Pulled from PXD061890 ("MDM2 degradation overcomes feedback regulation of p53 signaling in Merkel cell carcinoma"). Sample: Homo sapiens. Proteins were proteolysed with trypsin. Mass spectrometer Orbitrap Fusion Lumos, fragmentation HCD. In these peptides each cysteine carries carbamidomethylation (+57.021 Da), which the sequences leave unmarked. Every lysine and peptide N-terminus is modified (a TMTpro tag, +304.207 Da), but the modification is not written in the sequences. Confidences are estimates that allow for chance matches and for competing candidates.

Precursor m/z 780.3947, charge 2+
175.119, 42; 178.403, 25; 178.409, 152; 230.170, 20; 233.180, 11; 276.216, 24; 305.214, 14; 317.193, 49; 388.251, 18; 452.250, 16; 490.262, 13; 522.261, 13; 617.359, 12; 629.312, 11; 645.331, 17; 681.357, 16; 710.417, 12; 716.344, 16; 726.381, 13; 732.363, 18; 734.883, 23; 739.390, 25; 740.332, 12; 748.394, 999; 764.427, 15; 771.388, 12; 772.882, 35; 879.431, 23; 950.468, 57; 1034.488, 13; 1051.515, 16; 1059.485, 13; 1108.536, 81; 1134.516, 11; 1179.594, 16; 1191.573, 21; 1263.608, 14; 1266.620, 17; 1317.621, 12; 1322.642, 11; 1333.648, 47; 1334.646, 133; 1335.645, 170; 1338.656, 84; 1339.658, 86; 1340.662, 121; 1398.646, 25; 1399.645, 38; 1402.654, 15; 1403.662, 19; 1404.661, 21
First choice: M(+15.99)GTAFSAGAEAAR
ID confidence: 0.90
Lower-ranked matches: none close
Formula: C59[13C]7H107N17[15N]2O22S
Theoretical neutral mass: 1558.7734 Da
Error: +0.9 ppm
Share of listed intensity explained: 53%
Backbone bonds with an ion: 8 of 12
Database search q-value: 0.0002
Protein's organism: Homo sapiens
Residues whose order the peaks leave open: A7-E10
Fragment assignments:
  175.12 y1
  305.21 cleaved tag
  317.19 y3
  452.25 b1
  617.36 b4-CH4SO
  645.33 y7
  681.36 b4
  732.36 y8
  748.39 precursor-CH4SO 2+
  764.43 b5-CH4SO
  771.39 precursor-H2O 2+
  879.43 y9
  950.47 y10
  1034.49 y11-NH3
  1051.52 y11
  1108.54 y12
  1179.59 b10-CH4SO